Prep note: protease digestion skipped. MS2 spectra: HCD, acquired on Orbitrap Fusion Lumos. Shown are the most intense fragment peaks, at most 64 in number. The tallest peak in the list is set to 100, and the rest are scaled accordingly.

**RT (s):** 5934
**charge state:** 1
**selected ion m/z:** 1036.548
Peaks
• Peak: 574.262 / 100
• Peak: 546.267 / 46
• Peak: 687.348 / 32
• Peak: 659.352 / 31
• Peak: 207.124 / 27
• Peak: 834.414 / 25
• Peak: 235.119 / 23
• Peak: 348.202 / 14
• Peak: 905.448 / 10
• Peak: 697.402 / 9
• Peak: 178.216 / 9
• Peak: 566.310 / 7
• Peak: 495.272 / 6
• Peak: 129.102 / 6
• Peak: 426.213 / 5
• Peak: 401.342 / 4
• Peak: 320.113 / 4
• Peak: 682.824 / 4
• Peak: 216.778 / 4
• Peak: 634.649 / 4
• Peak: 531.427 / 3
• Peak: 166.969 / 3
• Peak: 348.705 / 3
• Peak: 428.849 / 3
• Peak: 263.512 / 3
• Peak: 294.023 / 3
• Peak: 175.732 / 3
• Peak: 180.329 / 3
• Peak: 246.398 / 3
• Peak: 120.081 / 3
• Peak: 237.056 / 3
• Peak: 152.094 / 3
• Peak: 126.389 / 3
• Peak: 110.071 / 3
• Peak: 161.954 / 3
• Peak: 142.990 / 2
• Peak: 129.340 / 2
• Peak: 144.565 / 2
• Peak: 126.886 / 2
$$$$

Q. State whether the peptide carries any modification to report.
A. Yes. Present: cyclisation to pyroglutamate on the N-terminus.

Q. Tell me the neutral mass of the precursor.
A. 1035.541 Da, found by subtracting 1.00728 from the m/z and multiplying the difference by 1.

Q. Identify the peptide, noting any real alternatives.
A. [Gln->pyro-Glu]-QDIPHIFAL
Match probability: 0.98

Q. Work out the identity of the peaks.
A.
110.07  Imm-H
120.08  Imm-F
207.12  PH-CO internal
235.12  PH internal
348.20  IPH internal
495.27  PHIF internal
546.27  a5
566.31  PHIFA internal
574.26  b5
659.35  a6
687.35  b6
697.40  y6
834.41  b7
905.45  b8

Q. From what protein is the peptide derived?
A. Prolow-density lipoprotein receptor-related protein 1 (LRP1, Q07954), residues 3229 to 3237.

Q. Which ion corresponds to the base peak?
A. The peak at m/z 574.262 comes from b5, that is, the first 5 residues (QDIPH), charge 1+.

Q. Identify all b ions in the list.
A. b5, b6, b7 and b8.

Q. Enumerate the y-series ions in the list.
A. y6.